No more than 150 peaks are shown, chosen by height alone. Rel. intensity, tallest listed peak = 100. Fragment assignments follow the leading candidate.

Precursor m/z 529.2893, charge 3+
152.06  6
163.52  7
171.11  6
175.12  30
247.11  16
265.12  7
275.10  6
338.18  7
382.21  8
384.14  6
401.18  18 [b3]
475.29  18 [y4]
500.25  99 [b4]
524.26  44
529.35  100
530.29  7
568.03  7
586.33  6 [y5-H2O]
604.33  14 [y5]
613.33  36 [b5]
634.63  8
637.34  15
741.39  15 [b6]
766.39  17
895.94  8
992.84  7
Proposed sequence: RDEVIQQLETNLK
Match confidence: 0.99
Lower-ranked matches: nothing close
Formula: C67H116N20O24; Calculated mass: 1584.8471 Da; Matched intensity: 40%; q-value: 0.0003

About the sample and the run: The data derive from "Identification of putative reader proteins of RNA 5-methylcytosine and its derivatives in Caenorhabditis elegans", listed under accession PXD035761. Sample source (organism): Caenorhabditis elegans. Conditions of this sample: material: whole worm lysate, RNA bait pulldown; time: gravid adult; medium: NGM plates with E. coli HB101. The sample was digested using trypsin. The instrument in this experiment was Q Exactive. Processing: isotope clusters collapsed and converted to charge 1; other peaks left as measured.